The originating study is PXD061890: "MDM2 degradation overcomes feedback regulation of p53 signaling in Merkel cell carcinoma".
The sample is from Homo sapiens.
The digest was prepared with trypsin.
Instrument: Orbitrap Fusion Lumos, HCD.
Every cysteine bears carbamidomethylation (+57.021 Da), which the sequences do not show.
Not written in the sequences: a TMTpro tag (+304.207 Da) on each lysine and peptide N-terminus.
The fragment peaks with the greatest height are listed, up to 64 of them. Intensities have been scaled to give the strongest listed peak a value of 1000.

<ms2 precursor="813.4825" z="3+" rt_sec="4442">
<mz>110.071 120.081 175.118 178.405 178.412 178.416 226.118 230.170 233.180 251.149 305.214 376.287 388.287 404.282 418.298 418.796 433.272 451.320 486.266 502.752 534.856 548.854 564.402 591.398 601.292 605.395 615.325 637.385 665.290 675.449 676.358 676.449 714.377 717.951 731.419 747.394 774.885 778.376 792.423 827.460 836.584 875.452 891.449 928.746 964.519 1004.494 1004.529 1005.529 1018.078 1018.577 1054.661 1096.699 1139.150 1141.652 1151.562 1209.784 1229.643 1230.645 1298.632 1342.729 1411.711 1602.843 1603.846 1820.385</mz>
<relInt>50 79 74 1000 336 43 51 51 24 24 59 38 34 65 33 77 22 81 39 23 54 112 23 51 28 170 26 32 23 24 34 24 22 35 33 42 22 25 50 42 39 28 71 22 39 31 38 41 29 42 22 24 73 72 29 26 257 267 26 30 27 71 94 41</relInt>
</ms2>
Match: VKPYLPQICGTVLWR (confidence 0.99)
Molecular formula: C102[13C]14H186N24[15N]4O26S
Precursor error: +3.8 ppm
Organism: Homo sapiens
Order not shown by the fragments: P3-Y4, P6-Q7, G10-W14
Labelled peaks:
y1 175.118
y6 731.419
y7 891.449
y8 1004.529
y10 1229.643
y10^2 615.325
y11 1342.729
y13 1602.843
y14^2 1018.078
b1 404.282
b2 836.584
b2^2 418.796
b4 1096.699
b4^2 548.854
b5 1209.784
b5^2 605.395
b7^2 717.951
a1 376.287
tag ion 305.214
y8 isotope 1005.529
y14^2 isotope 1018.577
y10 isotope 1230.645
y13 isotope 1603.846